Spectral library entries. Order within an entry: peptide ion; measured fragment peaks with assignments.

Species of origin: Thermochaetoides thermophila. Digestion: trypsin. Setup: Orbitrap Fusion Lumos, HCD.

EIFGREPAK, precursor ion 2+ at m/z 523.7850
[197.128,14]
[215.139,86] [a2]
[218.150,3] [y2]
[225.123,6] [b2-H2O]
[232.141,1]
[243.134,17] [b2]
[297.193,2] [y3-H2O]
[315.182,1]
[315.203,16] [y3]
[318.122,1]
[329.187,1] [y6²⁺]
[343.173,2] [int. GRE]
[344.173,1]
[357.681,1] [b6-H2O²⁺]
[361.198,2] [int. FGR]
[372.192,2] [b3-H2O]
[393.715,1] [y7-H2O²⁺]
[394.209,2] [y7-NH3²⁺]
[402.722,26] [y7²⁺]
[402.751,1]
[426.235,2] [y4-H2O]
[444.245,1] [y4]
[448.233,1]
[459.264,13] [y8²⁺]
[462.245,1]
[478.270,2]
[490.240,3] [int. FGRE]
[505.777,1]
[511.262,1]
[514.780,83] [parent-H2O²⁺]
[515.763,3]
[529.273,1]
[585.314,3] [b5-H2O]
[587.294,1]
[599.315,2]
[600.347,1] [y5]
[603.324,3] [b5]
[630.333,1]
[639.357,3] [y6-H2O]
[640.343,3] [y6-NH3]
[648.312,2]
[657.368,28] [y6]
[658.328,4]
[676.341,8]
[686.362,4]
[704.373,4] [a6]
[712.397,2]
[714.357,13] [b6-H2O]
[732.367,13] [b6]
[771.415,1]
[777.358,1]
[786.426,8] [y7-H2O]
[787.414,5] [y7-NH3]
[804.435,100] [y7]
[811.409,2] [b7-H2O]
[829.422,2] [b7]
[854.451,7]
[872.458,8] [a8]
[882.446,14] [b8-H2O]
[890.439,3]
[900.457,23] [b8]
[917.516,1] [y8]
[918.467,5]
[987.493,2]
Conf.: very high

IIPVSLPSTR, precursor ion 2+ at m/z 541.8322
[183.149,1] [int. IP-CO]
[185.128,1]
[197.128,26] [int. PV]
[199.180,32] [a2]
[211.144,1] [int. IP]
[227.175,9] [b2]
[232.140,5]
[266.150,3] [int. PVS-H2O]
[284.160,9] [int. PVS]
[310.213,1] [int. IPV]
[348.677,1]
[351.239,2]
[357.135,2]
[363.199,1] [y3]
[369.250,3]
[379.234,6]
[384.196,3]
[397.245,4] [int. IPVS]
[411.146,2]
[419.743,6] [y8-H2O²⁺]
[424.190,1]
[425.251,2]
[428.748,72] [y8²⁺]
[432.702,2]
[441.708,1]
[442.277,28]
[443.224,3] [y4-NH3]
[460.251,35] [y4]
[466.188,1]
[481.313,2]
[485.291,1] [y9²⁺]
[514.191,2]
[517.755,4]
[523.335,2]
[523.755,1]
[524.319,2]
[532.762,5]
[549.278,1]
[573.335,7] [y5]
[583.249,1]
[595.249,1]
[613.260,7]
[641.256,3]
[642.356,1] [y6-H2O]
[660.367,100] [y6]
[759.435,23] [y7]
[787.372,2]
[823.395,2]
[838.477,1] [y8-H2O]
[839.463,1] [y8-NH3]
[856.488,84] [y8]
[954.381,1]
Conf.: very high

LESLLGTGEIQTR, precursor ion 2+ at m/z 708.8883
[181.097,5]
[185.092,3]
[199.107,10]
[199.180,3]
[200.102,8]
[201.123,8] [int. SL]
[203.102,5]
[215.139,15] [a2]
[221.128,4]
[231.097,6]
[231.112,6]
[243.134,22] [b2]
[249.123,5]
[261.159,3]
[296.196,3] [int. SLL-H2O]
[303.178,7]
[310.140,5]
[312.155,18] [b3-H2O]
[314.206,5] [int. SLL]
[318.125,5]
[328.150,11]
[330.166,25] [b3]
[332.160,4]
[361.118,4]
[397.244,5]
[404.225,6] [y3]
[415.255,4] [a4]
[425.239,12] [b4-H2O]
[427.218,4]
[430.286,5]
[432.218,6]
[443.250,5] [b4]
[478.763,4] [y9-H2O²⁺]
[508.311,3]
[517.309,9] [y4]
[545.304,10]
[620.828,3]
[629.835,22]
[658.385,5]
[676.365,4]
[703.375,17] [y6]
[736.421,4]
[745.420,11]
[804.421,14] [y7]
[832.452,52]
[843.430,11] [y8-H2O]
[844.419,3] [y8-NH3]
[861.442,100] [y8]
[865.467,6]
[931.520,29]
[936.504,5]
[937.505,12]
[943.477,3]
[956.517,8] [y9-H2O]
[974.526,55] [y9]
[1060.561,25]
[1065.538,4]
[1066.547,6]
[1087.609,9] [y10]
[1161.610,18]
[1167.595,7]
[1171.592,8]
[1174.642,22] [y11]
[1258.659,5]
Conf.: very high

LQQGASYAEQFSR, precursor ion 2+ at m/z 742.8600
[186.087,7] [int. QG]
[208.096,7]
[214.155,7] [a2]
[225.123,23] [b2-NH3]
[240.098,10]
[242.149,68] [b2]
[257.124,15] [int. QQ]
[262.151,8] [y2]
[266.233,6]
[297.119,11]
[327.130,8]
[353.180,6] [b3-NH3]
[368.156,8]
[370.209,16] [b3]
[409.219,13] [y3]
[534.270,7]
[537.277,21] [y4]
[565.703,6]
[606.725,7]
[613.282,22] [y11-H2O²⁺]
[666.317,16] [y5]
[677.311,16] [y12-H2O²⁺]
[737.357,49] [y6]
[900.421,40] [y7]
[987.452,63] [y8]
[1055.559,10]
[1058.485,21] [y9]
[1107.130,8]
[1115.508,86] [y10]
[1225.557,12] [y11-H2O]
[1226.547,32] [y11-NH3]
[1243.570,100] [y11]
[1330.653,9]
[1355.609,12]
[1452.219,8]
[1463.830,8]
Conf.: very high

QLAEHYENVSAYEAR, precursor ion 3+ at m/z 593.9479
[186.124,5]
[196.144,6]
[197.128,15]
[207.113,3]
[214.155,14] [a2]
[215.139,4]
[224.140,3] [b2-H2O]
[225.123,3] [b2-NH3]
[229.130,3] [y2-NH3]
[242.150,3] [b2]
[246.156,29] [y2]
[269.635,3] [y4²⁺]
[281.143,6] [b5-H2O²⁺]
[293.113,4] [int. YE]
[338.146,6] [int. AEH]
[356.070,3]
[362.674,6] [b6-H2O²⁺]
[375.199,12] [y3]
[413.198,3]
[424.219,6] [b4-H2O]
[427.196,12] [b7-H2O²⁺]
[470.219,4]
[475.704,4]
[484.217,25] [b8-H2O²⁺]
[519.753,6]
[533.283,4]
[533.751,5] [b9-H2O²⁺]
[534.259,3]
[538.262,35] [y4]
[544.214,3] [int. HYEN]
[561.278,14] [b5-H2O]
[562.265,9] [b5-NH3]
[568.261,5]
[569.253,4]
[577.267,4] [b10-H2O²⁺]
[582.269,6]
[587.945,7] [parent-H2O³⁺]
[609.299,45] [y5]
[630.253,3]
[669.807,6] [y11²⁺]
[678.319,4] [y6-H2O]
[696.331,100] [y6]
[724.343,3] [b6-H2O]
[725.325,10] [b6-NH3]
[744.293,3]
[747.372,3]
[748.373,3]
[761.347,3]
[769.849,9] [y13²⁺]
[795.399,10] [y7]
[805.386,3]
[826.383,3] [y14²⁺]
[853.380,4] [b7-H2O]
[854.368,17] [b7-NH3]
[909.442,17] [y8]
[940.415,3]
[967.424,7] [b8-H2O]
[968.411,35] [b8-NH3]
[985.438,6] [b8]
[1021.468,4] [y9-NH3]
[1038.484,12] [y9]
[1067.481,7] [b9-NH3]
[1136.500,3]
[1201.544,9] [y10]
Conf.: very high